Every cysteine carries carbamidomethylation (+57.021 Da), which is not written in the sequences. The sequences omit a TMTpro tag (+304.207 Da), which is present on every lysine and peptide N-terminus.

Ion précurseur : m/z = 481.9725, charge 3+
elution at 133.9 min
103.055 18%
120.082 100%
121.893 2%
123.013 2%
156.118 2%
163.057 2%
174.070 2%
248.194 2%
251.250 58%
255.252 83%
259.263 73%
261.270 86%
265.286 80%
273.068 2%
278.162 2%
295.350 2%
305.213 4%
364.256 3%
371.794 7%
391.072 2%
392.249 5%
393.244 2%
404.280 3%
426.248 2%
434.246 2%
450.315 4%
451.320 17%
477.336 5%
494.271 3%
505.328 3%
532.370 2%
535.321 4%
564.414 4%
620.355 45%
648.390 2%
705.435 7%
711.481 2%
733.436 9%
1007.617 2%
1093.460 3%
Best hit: SLDLFIK
Match confidence: confident, 99%
Elemental formula: C56[13C]14H116N10[15N]4O17
Precursor mass error: -2.6 ppm
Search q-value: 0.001
Organism: Cricetulus griseus
Neutral mass: 1442.896 Da
What each peak is: imm. F = 120.082; tag ion = 305.213; a1 = 364.256; b1 = 392.249; y1 = 451.320; a2 = 477.336; b2 = 505.328; y2 = 564.414; b3 = 620.355; y3 = 711.481; b4 = 733.436

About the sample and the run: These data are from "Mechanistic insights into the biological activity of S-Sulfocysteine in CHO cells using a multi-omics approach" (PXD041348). Material from Cricetulus griseus was analysed. The protein sample was treated with trypsin for digestion. The instrument used was timsTOF Pro.